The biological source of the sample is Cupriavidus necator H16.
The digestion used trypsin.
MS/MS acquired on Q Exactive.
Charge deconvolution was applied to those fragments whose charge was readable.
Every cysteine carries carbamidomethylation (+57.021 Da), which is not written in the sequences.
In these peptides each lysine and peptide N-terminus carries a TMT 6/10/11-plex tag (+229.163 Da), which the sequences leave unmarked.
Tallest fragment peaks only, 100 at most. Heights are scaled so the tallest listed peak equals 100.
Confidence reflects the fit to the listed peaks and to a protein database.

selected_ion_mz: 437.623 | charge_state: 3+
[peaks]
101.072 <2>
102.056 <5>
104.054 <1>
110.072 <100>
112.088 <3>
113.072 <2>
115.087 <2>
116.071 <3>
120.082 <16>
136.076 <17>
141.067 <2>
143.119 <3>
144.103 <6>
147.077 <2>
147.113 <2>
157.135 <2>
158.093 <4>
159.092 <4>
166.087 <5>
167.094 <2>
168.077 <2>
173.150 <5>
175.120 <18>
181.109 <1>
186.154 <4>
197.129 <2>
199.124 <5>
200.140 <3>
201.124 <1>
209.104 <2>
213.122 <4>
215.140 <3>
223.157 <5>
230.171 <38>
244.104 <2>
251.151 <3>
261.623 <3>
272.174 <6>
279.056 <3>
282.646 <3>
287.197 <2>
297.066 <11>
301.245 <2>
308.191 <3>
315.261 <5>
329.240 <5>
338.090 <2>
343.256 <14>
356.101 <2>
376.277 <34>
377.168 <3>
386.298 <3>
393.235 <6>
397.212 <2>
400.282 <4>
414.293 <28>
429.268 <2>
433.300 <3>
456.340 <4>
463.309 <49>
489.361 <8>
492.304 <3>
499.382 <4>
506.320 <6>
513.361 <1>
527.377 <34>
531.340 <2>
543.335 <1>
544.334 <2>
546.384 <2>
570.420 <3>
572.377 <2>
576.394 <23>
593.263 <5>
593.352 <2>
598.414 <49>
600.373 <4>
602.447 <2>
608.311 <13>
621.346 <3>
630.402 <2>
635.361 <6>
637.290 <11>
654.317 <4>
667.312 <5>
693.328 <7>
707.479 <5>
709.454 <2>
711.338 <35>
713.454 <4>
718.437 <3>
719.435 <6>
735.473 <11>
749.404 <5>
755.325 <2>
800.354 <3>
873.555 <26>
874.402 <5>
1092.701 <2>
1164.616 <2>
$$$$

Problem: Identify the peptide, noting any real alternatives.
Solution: LALAHISK - 0.99

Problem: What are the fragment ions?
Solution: 110.072 = immonium H; 181.109 = internal AH-CO; 201.124 = internal IS; 209.104 = internal AH; 223.157 = internal HI-CO; 230.171 = tag ion; 251.151 = internal HI; 315.261 = a1; 343.256 = b1; 376.277 = y1; 386.298 = a2; 414.293 = b2; 463.309 = y2; 499.382 = a3; 527.377 = b3; 570.420 = a4; 576.394 = y3; 598.414 = b4; 707.479 = a5; 713.454 = y4; 735.473 = b5

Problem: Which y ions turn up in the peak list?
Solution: y1, y2, y3 and y4.

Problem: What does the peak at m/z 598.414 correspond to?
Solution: m/z 598.414: b4, the first 4 residues (LALA), charge 1+.

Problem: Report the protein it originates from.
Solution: ABC transporter ATP-binding protein (H16_A0938, Q0KD37), residues 9 to 16.

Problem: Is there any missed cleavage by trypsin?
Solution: No missed cleavages.